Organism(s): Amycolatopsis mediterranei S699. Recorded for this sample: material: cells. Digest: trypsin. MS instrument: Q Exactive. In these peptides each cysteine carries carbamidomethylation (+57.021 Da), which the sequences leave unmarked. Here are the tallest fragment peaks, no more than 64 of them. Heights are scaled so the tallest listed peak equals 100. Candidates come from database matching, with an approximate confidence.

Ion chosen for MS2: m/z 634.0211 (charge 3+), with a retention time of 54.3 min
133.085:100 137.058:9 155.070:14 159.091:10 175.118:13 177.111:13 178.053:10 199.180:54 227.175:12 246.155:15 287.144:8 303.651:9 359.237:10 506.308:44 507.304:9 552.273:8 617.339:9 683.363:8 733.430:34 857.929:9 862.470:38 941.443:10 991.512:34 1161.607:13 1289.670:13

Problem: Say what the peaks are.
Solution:
y1 +R: 175.12
y2 +A: 246.16
y3 +L: 359.24
y4 +F: 506.31
y6 +VQ: 733.43
y7 +E: 862.47
y8 +E: 991.51
y10 +GL: 1161.61
y12 +GA: 1289.67
b2 +IL: 227.18
y5-NH3: 617.34
a2: 199.18

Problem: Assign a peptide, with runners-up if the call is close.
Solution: ILPTSVGAGLEEVQFLAR
Confidence in the match: 99%
Lower-ranked matches: none close